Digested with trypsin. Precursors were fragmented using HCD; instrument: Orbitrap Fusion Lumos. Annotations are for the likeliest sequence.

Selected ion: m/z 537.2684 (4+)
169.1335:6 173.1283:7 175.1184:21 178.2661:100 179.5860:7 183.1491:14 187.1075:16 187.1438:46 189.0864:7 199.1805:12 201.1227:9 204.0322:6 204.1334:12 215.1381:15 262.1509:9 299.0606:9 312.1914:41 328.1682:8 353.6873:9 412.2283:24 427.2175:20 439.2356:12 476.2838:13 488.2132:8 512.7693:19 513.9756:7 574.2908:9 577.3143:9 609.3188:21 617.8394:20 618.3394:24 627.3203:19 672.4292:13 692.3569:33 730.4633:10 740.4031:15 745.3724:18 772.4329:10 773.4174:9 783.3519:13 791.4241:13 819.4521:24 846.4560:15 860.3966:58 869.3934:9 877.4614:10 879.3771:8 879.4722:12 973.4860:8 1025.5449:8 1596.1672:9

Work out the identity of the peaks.
m/z 175.1184: y1
m/z 183.1491: a2
m/z 312.1914: b3
m/z 412.2283: y10+++
m/z 427.2175: b4
m/z 439.2356: y7++
m/z 512.7693: y8++
m/z 617.8394: y10++
m/z 618.3394: y10++ isotope
m/z 627.3203: y5
m/z 740.4031: y6
m/z 783.3519: b8
m/z 877.4614: y7

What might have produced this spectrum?
LPTDPSGDEPIFHISHIDR [0.98]